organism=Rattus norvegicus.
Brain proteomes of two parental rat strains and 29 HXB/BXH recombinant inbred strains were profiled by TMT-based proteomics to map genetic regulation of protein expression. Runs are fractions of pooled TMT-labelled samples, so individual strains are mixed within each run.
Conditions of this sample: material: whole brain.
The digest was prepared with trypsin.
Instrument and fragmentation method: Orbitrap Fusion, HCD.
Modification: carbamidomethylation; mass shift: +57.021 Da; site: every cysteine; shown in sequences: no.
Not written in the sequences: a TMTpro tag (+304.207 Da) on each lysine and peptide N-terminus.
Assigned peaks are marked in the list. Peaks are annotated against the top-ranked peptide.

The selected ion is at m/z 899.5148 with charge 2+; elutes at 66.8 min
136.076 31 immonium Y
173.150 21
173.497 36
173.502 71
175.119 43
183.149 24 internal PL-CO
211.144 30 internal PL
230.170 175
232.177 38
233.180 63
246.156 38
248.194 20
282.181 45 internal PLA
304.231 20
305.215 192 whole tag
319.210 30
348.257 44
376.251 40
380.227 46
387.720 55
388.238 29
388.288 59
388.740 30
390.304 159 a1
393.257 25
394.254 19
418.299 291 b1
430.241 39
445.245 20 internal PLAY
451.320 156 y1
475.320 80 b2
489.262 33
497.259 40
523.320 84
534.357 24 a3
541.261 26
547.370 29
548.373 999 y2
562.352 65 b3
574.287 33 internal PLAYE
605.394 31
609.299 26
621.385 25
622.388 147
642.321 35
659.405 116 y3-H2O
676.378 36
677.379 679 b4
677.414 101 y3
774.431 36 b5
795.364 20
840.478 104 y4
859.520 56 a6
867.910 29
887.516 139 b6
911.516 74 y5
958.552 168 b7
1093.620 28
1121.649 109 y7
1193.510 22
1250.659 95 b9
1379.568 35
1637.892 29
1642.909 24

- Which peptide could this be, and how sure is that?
  IGSDPLAYEPK
Assignment confidence: 99%
Close rivals: none

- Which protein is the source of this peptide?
  Sodium/hydrogen exchanger 1 (Slc9a1, P26431), residues 705 to 715.